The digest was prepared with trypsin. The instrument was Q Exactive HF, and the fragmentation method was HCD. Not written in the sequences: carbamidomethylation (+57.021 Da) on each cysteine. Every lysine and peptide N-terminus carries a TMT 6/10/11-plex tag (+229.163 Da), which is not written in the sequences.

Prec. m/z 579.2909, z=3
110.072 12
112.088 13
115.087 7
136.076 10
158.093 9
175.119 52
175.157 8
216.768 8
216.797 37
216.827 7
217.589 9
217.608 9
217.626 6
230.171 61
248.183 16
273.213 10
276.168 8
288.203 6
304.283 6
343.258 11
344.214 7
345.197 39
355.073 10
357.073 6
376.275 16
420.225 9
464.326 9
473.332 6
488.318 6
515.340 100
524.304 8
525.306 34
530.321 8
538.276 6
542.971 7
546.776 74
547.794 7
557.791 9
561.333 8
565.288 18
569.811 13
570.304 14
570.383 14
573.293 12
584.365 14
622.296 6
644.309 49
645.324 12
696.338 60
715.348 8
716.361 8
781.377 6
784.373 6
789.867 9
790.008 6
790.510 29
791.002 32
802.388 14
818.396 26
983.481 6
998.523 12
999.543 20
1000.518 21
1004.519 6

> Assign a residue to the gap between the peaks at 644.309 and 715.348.
The gap equals 71.039 and corresponds to alanine (A), which has a residue mass of 71.037.

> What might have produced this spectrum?
DPSDASVGRW[Oxidation]ASSR
Confidence in the match: strong
Alternative assignments: none in contention

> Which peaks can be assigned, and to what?
112.09 R-NH3 immonium, 158.09 y1-NH3, 175.12 y1, 230.17 intact tag, 345.20 b1, 420.23 y4, 538.28 y10-NH3^2, 546.78 y10^2, 557.79 b9^2, 573.29 prec-H2O^3, 622.30 y5, 644.31 b4, 696.34 y13^2, 715.35 b5, 781.38 b13^2, 784.37 b6-H2O, 802.39 b6, 818.40 y7-NH3

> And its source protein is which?
Secretogranin-1 (Chgb, O35314), residues 88 to 101.

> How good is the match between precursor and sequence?
We calculate m/z 579.2902, so the error is +1.2 ppm.

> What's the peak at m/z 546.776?
The ion y10^2 gives the peak at m/z 546.776; it corresponds to the last 10 residues (ASVGRWASSR), charge 2+.